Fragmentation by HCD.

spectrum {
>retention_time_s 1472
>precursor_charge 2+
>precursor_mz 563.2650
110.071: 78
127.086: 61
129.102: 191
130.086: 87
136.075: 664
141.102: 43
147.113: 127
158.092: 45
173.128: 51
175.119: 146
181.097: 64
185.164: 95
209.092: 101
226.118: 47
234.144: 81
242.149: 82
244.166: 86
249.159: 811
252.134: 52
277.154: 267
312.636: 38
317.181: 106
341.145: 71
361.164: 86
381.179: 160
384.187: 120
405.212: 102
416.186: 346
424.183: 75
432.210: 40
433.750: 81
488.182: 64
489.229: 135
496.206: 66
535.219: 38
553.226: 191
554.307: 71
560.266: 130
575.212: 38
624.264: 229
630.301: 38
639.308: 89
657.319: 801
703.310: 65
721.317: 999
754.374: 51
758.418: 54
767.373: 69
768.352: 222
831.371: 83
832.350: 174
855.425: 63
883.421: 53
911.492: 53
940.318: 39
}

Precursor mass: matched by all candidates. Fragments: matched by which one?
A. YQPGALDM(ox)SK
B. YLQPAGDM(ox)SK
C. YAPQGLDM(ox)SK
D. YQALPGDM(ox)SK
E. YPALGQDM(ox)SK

YLQPAGDM(ox)SK, option B.

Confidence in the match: firm, 99%
Assigned peaks: 147.11: y1, 234.14: y2, 381.18: y3, 496.21: y4, 553.23: y5, 624.26: y6, 312.64: y6²⁺, 721.32: y7, 361.16: y7²⁺, 277.15: b2, 405.21: b3, 129.10: y1-H2O, 130.09: y1-NH3, 317.18: y3-CH4SO, 432.21: y4-CH4SO, 489.23: y5-CH4SO, 535.22: y5-H2O, 560.27: y6-CH4SO, 657.32: y7-CH4SO, 703.31: y7-H2O, 831.37: y8-H2O, 832.35: y8-NH3, 416.19: y8-H2O²⁺, 249.16: a2, 226.12: internal-QP, 242.15: internal-LQ, 341.15: internal-PAGD, 488.18: internal-PAGDM(ox), 575.21: internal-PAGDM(ox)S, 136.08: immonium Y